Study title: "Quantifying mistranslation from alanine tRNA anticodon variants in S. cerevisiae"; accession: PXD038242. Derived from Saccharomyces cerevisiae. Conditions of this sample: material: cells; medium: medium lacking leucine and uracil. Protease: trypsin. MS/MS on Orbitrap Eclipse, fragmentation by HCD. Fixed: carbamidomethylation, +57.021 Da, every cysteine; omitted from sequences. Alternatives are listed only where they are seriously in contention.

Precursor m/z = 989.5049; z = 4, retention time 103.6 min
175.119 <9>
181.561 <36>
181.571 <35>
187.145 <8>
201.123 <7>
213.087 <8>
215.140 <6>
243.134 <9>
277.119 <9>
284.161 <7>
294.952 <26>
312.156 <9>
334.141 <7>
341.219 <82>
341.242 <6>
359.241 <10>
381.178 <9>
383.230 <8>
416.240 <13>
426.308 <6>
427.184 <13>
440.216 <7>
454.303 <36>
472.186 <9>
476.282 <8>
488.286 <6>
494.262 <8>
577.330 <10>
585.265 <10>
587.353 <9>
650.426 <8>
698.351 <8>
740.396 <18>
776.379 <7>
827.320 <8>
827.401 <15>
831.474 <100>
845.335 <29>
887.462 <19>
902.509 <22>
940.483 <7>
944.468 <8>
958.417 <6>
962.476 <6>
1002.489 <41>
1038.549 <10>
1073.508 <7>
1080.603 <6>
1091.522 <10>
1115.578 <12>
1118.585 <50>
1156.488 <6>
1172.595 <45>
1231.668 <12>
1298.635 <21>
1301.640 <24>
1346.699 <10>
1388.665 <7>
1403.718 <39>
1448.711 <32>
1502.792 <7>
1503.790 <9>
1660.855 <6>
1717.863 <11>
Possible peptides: {"VAK(+42.01)IPVDDTGMEPDVCIIELGGTVGDIESAPFVEALR": "85%", "(+42.01)-VAKIPVDDTGMEPDVCIIELGGTVGDIESAPFVEALR": "15%"}
Too few site-determining ions to place the modification firmly.
PTMs: acetylation on K3 | Share of listed intensity explained: 52% | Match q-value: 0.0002 | Taxon: Saccharomyces cerevisiae | Measured neutral mass: 3953.990 Da | Residues whose order the peaks leave open: V1-K3, P5-V6, D8-G10, M11-E12, D14-L20, G22-T23, E28-S29, P31-F32, A35-L36
Peak assignments (top candidate): {"175.119": "y1", "359.241": "y3", "488.286": "y4", "587.353": "y5", "831.474": "y7", "416.240": "y7++", "902.509": "y8", "1118.585": "y10", "1231.668": "y11", "1346.699": "y12", "1403.718": "y13", "1502.792": "y14", "1660.855": "y16", "1717.863": "y17", "341.219": "b3", "454.303": "b4", "650.426": "b6", "383.230": "b7++", "1038.549": "b10", "1298.635": "b12", "698.351": "b13++", "426.308": "a4", "201.123": "internal-TV", "213.087": "internal-PD", "215.140": "internal-IE-CO", "243.134": "internal-IE", "312.156": "internal-PVD", "427.184": "internal-PVDD", "472.186": "internal-PDVC", "1503.790": "y14 isotope"}